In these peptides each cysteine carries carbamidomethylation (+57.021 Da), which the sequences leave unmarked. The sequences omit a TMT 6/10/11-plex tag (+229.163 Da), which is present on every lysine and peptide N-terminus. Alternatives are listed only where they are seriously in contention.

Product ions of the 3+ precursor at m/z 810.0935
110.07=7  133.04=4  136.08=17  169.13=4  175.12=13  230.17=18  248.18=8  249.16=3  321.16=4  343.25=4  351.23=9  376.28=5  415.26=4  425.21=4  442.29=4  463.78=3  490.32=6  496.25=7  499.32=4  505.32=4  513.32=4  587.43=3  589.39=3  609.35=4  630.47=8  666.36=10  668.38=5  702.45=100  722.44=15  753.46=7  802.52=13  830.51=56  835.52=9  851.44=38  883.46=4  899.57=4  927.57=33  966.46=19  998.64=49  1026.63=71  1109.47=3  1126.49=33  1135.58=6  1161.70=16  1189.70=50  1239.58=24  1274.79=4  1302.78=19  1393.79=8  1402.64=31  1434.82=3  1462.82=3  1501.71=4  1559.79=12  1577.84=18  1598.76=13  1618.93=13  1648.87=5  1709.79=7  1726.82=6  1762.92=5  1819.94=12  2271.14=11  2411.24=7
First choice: KDQPVYLCDANGIASYR (near certain, 99%)
Mods: only the fixed ones; Molecular formula: C101[13C]8H172N26[15N]2O32S; Explained intensity: 80%; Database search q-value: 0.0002; Precursor neutral mass: 2427.259 Da; Residues whose order the peaks leave open: S15-Y16
Labelled peaks:
175.12  y1
425.21  y3
496.25  y4
666.36  y6
851.44  y8
966.46  y9
1126.49  y10
1239.58  y11
1402.64  y12
1501.71  y13
1598.76  y14
1726.82  y15
587.43  b1
702.45  b2
830.51  b3
927.57  b4
1026.63  b5
1189.70  b6
1302.78  b7
1462.82  b8
1577.84  b9
1648.87  b10
1762.92  b11
1819.94  b12
321.16  y2-NH3
1109.47  y10-NH3
1709.79  y15-NH3
802.52  a3
899.57  a4
998.64  a5
1161.70  a6
1274.79  a7
1434.82  a8
133.04  imm. C(cam)
136.08  imm. Y
230.17  tag ion

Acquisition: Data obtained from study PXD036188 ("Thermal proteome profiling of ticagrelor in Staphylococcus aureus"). The biological material was derived from Staphylococcus aureus. Two-dimensional thermal proteome profiling (temperature and ticagrelor concentration) was used to find proteins whose stability or abundance changes when Staphylococcus aureus lysate or live cells are exposed to the antiplatelet drug ticagrelor. This was part of a study of drug combinations in Gram-positive bacteria, where ticagrelor synergised with cationic antibiotics. Cleavage enzyme: trypsin. Source instrument: Q Exactive.